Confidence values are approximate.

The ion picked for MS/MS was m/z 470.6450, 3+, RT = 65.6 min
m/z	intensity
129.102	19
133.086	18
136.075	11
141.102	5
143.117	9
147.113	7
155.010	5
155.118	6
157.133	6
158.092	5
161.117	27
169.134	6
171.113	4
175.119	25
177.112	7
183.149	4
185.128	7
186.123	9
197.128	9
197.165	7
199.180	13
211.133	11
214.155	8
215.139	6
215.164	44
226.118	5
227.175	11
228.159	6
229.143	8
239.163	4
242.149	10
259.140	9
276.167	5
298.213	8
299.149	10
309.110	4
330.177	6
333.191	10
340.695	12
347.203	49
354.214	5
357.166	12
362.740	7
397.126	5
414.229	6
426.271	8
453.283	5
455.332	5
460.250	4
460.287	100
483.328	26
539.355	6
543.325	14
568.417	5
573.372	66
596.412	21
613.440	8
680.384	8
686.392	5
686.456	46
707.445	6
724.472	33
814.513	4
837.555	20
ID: [Carbamidomethyl]-KLIALQLLLATR, about even; else K[Carbamidomethyl]LIALQLLLATR, less likely
The fragments leave the site open.
Neutral mass: 1408.913 Da
What each peak is (top candidate): 460.287 y4, 573.372 y5, 347.203 y3, 686.456 y6, 724.472 b6, 483.328 b4, 175.119 y1, 596.412 b5, 837.555 b7, 199.180 int. LI-CO, 227.175 int. LI, 242.149 int. LQ, 259.140 y2-NH3, 186.123 b1, 214.155 int. LQ-CO, 426.271 int. IALQ, 298.213 int. LIA, 185.128 int. IA, 362.740 b6++, 157.133 int. IA-CO, 707.445 b6-NH3, 330.177 y3-NH3, 276.167 y2, 141.102 b2-H2O++, 455.332 a4, 158.092 y1-NH3, 568.417 a5, 814.513 y7

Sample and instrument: In terms of species, the sample is from Drosophila melanogaster. Experimental condition: material: ovary; genotype: transgenic Zucchini-TurboID; treatment: bait: Zucchini-TurboID; extract: streptavidin-enriched biotinylated peptides. The digestion used trypsin. Fragmentation: HCD; instrument: Orbitrap Eclipse.